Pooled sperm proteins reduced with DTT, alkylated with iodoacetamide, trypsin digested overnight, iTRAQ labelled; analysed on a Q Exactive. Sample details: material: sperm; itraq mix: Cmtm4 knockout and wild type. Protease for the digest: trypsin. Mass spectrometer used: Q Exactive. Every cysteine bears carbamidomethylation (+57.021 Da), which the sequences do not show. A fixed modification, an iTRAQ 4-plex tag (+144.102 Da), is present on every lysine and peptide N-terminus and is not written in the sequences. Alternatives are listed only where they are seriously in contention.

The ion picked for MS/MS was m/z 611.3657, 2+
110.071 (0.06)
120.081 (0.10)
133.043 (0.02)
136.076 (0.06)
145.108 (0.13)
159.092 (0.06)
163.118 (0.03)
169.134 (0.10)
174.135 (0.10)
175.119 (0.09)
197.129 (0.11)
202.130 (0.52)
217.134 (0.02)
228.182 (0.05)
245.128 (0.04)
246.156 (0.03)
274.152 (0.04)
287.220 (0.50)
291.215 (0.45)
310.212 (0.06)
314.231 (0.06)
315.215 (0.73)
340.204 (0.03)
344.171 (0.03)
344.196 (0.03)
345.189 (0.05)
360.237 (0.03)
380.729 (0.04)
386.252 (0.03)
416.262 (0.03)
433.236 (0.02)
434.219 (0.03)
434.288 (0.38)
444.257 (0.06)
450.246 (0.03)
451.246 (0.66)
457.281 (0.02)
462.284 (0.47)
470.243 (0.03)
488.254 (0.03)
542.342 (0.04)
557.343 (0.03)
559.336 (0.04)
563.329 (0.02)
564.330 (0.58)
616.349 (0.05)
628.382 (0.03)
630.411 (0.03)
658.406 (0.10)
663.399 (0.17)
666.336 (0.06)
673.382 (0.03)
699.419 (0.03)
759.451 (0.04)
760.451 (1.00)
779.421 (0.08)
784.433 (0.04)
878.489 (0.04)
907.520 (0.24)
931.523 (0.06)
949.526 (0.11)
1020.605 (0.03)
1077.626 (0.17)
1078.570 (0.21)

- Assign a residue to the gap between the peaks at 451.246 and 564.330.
  The separation is 113.084, consistent with leucine or isoleucine (L/I) at residue mass 113.084.

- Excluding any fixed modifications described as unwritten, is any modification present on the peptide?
  No, none.

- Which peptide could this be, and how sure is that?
  GIFPVLCK (very high)

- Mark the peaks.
  Imm-F = 120.081; Imm-C(cam) = 133.043; cleaved tag = 145.108; internal PV-CO = 169.134; a(1) = 174.135; internal PV = 197.129; b(1) = 202.130; internal FP-CO = 217.134; internal FP = 245.128; a(2) = 287.220; y(1) = 291.215; internal PVL = 310.212; b(2) = 315.215; internal FPV = 344.196; y(5)^2 = 380.729; y(2)-H2O = 433.236; y(2)-NH3 = 434.219; a(3) = 434.288; y(2) = 451.246; internal IFPV = 457.281; b(3) = 462.284; internal PVLC = 470.243; b(4) = 559.336; y(3) = 564.330; a(5) = 630.411; b(5) = 658.406; y(4) = 663.399; y(5) = 760.451; y(6) = 907.520; b(7) = 931.523; y(7) = 1020.605

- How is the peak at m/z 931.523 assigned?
  Assignment for m/z 931.523: b(7), i.e. the first 7 residues (GIFPVLC), charge 1+.

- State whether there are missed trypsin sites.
  No, none.